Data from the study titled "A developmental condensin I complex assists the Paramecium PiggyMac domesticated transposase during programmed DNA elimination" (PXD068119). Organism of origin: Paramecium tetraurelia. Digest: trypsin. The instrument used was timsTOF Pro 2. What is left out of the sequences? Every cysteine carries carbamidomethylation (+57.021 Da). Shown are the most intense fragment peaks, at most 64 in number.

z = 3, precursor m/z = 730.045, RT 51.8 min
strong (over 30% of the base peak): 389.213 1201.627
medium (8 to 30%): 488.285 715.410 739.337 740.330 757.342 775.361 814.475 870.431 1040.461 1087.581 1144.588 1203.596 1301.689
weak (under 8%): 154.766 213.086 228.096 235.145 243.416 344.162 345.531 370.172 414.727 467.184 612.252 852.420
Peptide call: QTQSGATTIVGGGDTVNLVGANK (90%)
Modified residues: none | Monoisotopic mass: 2187.1131 Da | Residues the ladder does not order: Q1-T8, I9-V10, G13-T15, N17-L18, G20-K23
Peak labels: 1201.63 (y13) | 389.21 (y4) | 715.41 (y7) | 1144.59 (y12) | 757.34 (b8-H2O) | 488.29 (y5) | 814.48 (y8) | 775.36 (b8) | 1087.58 (y11) | 870.43 (b9-H2O) | 213.09 (b2-NH3)